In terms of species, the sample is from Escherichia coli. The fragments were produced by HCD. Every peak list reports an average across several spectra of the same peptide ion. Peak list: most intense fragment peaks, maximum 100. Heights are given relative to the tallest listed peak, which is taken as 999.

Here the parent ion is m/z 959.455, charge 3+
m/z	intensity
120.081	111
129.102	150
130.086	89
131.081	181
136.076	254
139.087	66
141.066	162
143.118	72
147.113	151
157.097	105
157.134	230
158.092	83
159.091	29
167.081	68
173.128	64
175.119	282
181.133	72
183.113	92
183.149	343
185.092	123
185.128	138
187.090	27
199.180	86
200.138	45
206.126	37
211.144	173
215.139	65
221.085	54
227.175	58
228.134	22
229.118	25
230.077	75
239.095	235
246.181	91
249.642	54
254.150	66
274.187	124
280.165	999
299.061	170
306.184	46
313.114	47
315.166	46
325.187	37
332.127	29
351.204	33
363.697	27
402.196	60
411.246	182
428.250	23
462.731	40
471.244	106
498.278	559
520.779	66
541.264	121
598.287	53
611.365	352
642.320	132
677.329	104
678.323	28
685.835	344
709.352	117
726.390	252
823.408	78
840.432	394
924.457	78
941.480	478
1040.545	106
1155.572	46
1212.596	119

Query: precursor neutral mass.
Result 2875.343 Da; calc: (m/z − 1.00728) × 3.

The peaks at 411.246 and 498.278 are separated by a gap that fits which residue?
A gap of 87.032 fits serine (S), residue mass 87.032.

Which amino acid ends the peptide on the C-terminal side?
Arginine (R)

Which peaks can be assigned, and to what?
m/z 175.119: y1
m/z 274.187: y2
m/z 411.246: y3
m/z 206.126: y3++
m/z 498.278: y4
m/z 249.642: y4++
m/z 611.365: y5
m/z 306.184: y5++
m/z 726.390: y6
m/z 363.697: y6++
m/z 840.432: y7
m/z 941.480: y8
m/z 471.244: y8++
m/z 1040.545: y9
m/z 520.779: y9++
m/z 1155.572: y10
m/z 1212.596: y11
m/z 642.320: y12++
m/z 685.835: y13++
m/z 158.092: y1-NH3
m/z 823.408: y7-NH3
m/z 924.457: y8-NH3
m/z 462.731: y8-NH3++
m/z 598.287: y11-NH3++
m/z 677.329: y13-NH3++
m/z 157.097: internal SP-CO
m/z 167.081: internal SP-H2O
m/z 183.149: internal PL-CO
m/z 185.092: internal SP
m/z 200.138: internal KA
m/z 211.144: internal PL
m/z 229.118: internal DL
m/z 230.077: internal ND
m/z 315.166: internal VTN
m/z 402.196: internal ESKG
m/z 541.264: internal PLSAGD

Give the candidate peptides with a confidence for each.
M[Oxidation]QDM[Oxidation]KAESKGASPLSAGDVTNDLSHVR (98%)

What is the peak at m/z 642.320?
At m/z 642.320 the ion is y12++, which denotes the last 12 residues (AGDVTNDLSHVR), charge 2+.

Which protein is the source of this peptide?
PTS system mannitol-specific EIICBA component (mtlA, P00550), residues 352 to 378.

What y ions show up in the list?
y1, y2, y3, y4, y5, y6, y7, y8, y9, y10, y11, y12 and y13.